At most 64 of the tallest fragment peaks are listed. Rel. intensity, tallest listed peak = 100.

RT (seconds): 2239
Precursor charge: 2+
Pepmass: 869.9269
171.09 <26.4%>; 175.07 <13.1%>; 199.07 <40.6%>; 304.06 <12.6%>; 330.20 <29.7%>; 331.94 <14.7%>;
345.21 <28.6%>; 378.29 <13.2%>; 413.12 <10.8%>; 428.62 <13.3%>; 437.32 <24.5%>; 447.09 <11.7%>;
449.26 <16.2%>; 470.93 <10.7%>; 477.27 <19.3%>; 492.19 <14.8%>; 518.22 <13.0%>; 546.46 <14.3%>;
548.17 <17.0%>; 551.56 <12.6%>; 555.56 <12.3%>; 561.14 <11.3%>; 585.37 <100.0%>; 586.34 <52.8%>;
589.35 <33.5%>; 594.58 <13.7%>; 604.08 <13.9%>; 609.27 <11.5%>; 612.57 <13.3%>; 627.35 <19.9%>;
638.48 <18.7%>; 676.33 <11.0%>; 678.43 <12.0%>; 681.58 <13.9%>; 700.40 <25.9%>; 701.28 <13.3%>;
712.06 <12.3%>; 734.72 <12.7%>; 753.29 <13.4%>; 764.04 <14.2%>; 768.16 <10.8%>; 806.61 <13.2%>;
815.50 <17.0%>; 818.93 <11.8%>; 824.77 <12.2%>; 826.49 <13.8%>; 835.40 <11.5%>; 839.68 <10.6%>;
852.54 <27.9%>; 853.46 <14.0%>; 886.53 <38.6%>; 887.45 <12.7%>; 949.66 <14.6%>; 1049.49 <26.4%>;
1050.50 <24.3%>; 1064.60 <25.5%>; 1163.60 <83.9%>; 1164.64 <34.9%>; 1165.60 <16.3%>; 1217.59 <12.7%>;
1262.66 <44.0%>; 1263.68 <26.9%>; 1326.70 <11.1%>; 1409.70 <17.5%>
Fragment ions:
| m/z | ion |
|---|---|
| 175.07 | y1 +R |
| 304.06 | y2 +E |
| 585.37 | y5 +PIA |
| 700.40 | y6 +D |
| 815.50 | y7 +D |
| 886.53 | y8 +A |
| 1049.49 | y9 +Y |
| 1163.60 | y10 +N |
| 1262.66 | y11 +V |
| 1409.70 | y12 +F |
| 199.07 | b2 +VV |
| 330.20 | b3 +M |
| 477.27 | b4 +F |
| 835.40 | b7-H2O |
| 171.09 | a2 |
| 449.26 | a4 |
| 701.28 | y6 iso1 |
| 887.45 | y8 iso1 |
| 1164.64 | y10 iso1 |
| 1263.68 | y11 iso1 |
What it could be:
1. VVMFVNYADDPIAER (99%)
Modified residues: none; Calculated monoisotopic mass: 1737.8396 Da; Precursor error: -0.2 ppm; Backbone bonds with an ion: 11 of 14; Order not shown by the fragments: P11-A13

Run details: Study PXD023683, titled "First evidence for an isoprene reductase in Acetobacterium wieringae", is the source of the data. Conditions of this sample: organism: enrichment culture (Acetobacterium wieringae and Comamonas sp.); material: cells; medium: H2/bicarbonate minimal medium; treatment: isoprene; time: 10 days. Proteins were cut into peptides with trypsin. For these measurements the instrument was Orbitrap Fusion Lumos and fragmentation was done by HCD. Fragments were measured at unit resolution, so match them within 0.5 m/z.